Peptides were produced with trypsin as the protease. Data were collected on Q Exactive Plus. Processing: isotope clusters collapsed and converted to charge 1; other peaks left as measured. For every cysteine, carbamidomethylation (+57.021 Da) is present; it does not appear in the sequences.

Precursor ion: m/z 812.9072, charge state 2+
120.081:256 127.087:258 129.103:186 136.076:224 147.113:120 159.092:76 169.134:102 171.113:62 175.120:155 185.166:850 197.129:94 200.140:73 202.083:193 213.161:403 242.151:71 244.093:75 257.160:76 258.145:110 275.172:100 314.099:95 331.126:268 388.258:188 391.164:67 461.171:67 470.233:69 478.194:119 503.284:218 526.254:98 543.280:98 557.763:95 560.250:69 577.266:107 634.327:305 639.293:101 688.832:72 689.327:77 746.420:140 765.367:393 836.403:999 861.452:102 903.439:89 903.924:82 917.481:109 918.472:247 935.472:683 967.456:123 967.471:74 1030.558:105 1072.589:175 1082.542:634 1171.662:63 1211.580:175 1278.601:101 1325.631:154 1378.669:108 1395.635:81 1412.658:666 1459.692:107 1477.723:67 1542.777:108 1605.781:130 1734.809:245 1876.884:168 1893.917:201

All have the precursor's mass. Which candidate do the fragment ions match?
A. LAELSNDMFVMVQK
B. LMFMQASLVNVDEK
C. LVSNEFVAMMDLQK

The answer is C, LVSNEFVAMMDLQK. Per candidate, the matched b and y ions number 2 for A, 1 for B and 14 for C.

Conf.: confident
Labelled peaks: 120.081 immonium F | 129.103 y(1)-H2O | 147.113 y(1) | 171.113 internal VA | 185.166 a(2) | 202.083 internal SN | 213.161 b(2) | 242.151 internal LQ | 244.093 internal NE | 257.160 y(2)-H2O | 258.145 y(2)-NH3 | 275.172 y(2) | 331.126 internal SNE | 388.258 y(3) | 391.164 internal NEF | 478.194 internal SNEF | 503.284 y(4) | 526.254 b(5)-NH3 | 543.280 b(5) | 634.327 y(5) | 765.367 y(6) | 836.403 y(7) | 935.472 y(8) | 1082.542 y(9) | 1211.580 y(10) | 1325.631 y(11) | 1395.635 y(12)-NH3 | 1412.658 y(12)